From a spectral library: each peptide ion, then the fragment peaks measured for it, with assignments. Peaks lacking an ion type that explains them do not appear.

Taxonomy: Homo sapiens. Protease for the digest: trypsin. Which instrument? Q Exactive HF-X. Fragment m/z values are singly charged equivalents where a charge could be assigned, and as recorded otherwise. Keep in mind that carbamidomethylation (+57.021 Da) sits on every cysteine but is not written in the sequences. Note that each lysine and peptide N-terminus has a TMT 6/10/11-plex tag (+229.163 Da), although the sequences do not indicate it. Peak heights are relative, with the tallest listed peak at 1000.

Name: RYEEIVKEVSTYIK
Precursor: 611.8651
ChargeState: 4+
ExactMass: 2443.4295
mz: [2444.44, 376.28, 1505.88, 136.08, 489.36, 230.17, 1604.94, 1691.98, 1775.01, 1477.88, 807.42, 840.50, 1793.03, 652.42, 1765.03, 1576.95, 1673.97, 1376.83, 1019.58, 779.43, 753.47, 1425.88]
intensity: [1000, 469, 340, 327, 236, 218, 198, 177, 167, 149, 140, 126, 115, 113, 83, 76, 65, 57, 51, 49, 49, 47]
annotation: ["precursor", "y1", "b8", "Y immonium", "y2", "cleaved tag", "b9", "b10", "b11-H2O", "a8", "b4", "y5", "b11", "y3", "a11", "a9", "b10-H2O", "b7", "b6", "a4", "y4", "y8"]
P(correct): 0.99